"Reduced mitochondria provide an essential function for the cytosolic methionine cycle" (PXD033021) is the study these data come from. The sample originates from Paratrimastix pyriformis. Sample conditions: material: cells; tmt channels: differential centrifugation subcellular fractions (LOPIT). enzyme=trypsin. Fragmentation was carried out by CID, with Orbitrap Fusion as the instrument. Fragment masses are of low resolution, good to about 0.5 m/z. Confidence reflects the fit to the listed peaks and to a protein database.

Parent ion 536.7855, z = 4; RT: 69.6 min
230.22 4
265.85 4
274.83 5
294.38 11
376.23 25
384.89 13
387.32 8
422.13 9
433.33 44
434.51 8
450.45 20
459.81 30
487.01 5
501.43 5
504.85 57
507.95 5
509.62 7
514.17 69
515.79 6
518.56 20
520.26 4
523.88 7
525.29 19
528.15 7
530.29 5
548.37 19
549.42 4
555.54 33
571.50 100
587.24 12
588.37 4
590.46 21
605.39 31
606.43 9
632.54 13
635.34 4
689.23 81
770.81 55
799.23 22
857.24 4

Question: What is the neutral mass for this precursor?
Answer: 2143.113 Da; that is (m/z − 1.00728) times 4.

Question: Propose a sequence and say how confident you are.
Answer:
1. [+229.1629]-EYLAEHHPGLYGDGK[+229.1629], probability 0.99

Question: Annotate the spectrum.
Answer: 274.83 [y3²⁺], 376.23 [y1], 384.89 [y5²⁺], 422.13 [b9³⁺], 433.33 [y2], 434.51 [y2 iso1], 459.81 [b10³⁺], 487.01 [b6²⁺], 514.17 [b11³⁺], 518.56 [y8²⁺], 530.29 [y3-H2O], 548.37 [y3], 549.42 [y3 iso1], 555.54 [b7²⁺], 571.50 [b13³⁺], 587.24 [y9²⁺ or y4-H2O], 605.39 [y4], 606.43 [y4 iso1], 632.54 [b9²⁺], 635.34 [b3], 689.23 [b10²⁺], 770.81 [b11²⁺], 799.23 [b12²⁺]

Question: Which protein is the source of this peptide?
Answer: Rubisco LSMT substrate-binding domain-containing protein (PAPYR_4681, A0ABQ8UNT8), residues 174 to 188.